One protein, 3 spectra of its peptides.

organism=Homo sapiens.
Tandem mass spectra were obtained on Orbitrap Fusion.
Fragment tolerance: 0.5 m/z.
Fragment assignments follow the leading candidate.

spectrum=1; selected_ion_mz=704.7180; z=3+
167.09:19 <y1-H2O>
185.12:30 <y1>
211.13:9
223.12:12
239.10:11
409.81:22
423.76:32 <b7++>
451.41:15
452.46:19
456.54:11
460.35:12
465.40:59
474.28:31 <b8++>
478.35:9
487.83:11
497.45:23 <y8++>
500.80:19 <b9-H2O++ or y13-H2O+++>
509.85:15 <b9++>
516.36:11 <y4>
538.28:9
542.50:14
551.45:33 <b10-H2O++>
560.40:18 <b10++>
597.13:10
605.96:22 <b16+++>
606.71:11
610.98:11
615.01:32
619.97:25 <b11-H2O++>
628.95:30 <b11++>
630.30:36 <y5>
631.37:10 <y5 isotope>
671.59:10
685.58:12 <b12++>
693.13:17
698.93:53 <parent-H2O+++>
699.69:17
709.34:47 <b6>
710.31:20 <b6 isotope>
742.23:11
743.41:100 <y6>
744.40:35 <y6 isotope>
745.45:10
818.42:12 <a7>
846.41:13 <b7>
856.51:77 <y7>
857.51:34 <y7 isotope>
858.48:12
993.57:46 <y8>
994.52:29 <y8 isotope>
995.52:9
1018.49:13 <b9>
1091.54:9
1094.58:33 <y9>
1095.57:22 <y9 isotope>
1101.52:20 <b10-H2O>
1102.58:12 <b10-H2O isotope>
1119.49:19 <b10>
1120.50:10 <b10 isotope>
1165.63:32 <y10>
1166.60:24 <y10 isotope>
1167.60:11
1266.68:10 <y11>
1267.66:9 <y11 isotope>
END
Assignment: R[Label:13C(6)15N(4)]PIMSNHTATHILNFALR[Label:13C(6)15N(4)]
Reliability: 0.99

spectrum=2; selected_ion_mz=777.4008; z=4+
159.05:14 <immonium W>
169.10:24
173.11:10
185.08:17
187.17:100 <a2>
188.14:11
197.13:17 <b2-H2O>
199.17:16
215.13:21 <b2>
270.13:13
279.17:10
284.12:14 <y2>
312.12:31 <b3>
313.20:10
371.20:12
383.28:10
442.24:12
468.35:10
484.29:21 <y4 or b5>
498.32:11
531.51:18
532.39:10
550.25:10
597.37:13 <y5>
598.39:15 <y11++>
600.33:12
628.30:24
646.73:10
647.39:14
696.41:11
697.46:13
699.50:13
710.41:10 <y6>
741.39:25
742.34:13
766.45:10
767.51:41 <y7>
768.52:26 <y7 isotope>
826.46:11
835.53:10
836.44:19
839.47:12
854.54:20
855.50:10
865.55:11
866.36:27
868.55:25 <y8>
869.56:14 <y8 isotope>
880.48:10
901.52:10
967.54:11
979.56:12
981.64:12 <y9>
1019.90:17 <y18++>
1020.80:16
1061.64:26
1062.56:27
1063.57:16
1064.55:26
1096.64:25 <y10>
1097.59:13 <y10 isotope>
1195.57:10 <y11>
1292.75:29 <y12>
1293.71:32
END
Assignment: TIPGDTAWLLYDTYGFPVDLTGLIAEEK[Label:13C(6)15N(2)]
Reliability: 0.99

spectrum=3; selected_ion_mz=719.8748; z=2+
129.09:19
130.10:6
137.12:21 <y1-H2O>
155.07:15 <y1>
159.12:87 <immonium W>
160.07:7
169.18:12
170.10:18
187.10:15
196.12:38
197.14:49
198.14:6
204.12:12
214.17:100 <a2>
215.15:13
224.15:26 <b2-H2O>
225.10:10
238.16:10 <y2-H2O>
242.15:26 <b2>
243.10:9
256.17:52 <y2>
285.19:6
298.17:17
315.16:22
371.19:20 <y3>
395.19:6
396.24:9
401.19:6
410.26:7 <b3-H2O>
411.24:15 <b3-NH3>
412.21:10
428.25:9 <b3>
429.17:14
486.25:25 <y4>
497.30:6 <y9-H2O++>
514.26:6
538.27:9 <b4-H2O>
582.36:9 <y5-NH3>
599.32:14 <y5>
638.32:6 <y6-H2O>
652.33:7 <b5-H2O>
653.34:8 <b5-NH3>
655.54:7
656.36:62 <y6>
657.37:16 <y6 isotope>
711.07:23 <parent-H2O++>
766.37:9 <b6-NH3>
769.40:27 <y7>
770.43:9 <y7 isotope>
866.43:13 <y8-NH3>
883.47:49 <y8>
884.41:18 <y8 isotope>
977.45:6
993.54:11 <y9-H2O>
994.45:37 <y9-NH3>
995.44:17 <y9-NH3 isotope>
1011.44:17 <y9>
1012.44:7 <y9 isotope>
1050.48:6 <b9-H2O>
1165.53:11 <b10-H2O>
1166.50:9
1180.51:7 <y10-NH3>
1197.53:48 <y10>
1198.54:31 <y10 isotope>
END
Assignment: QIWQNLGLDDTK[Label:13C(6)15N(2)]
Reliability: 0.99

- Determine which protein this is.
  Alanine--tRNA ligase, cytoplasmic (AARS1, P49588).

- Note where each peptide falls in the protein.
  QIWQNLGLDDTK (154-165), TIPGDTAWLLYDTYGFPVDLTGLIAEEK (405-432), RPIMSNHTATHILNFALR (599-616).

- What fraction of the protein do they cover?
  58 of its 968 residues (6%).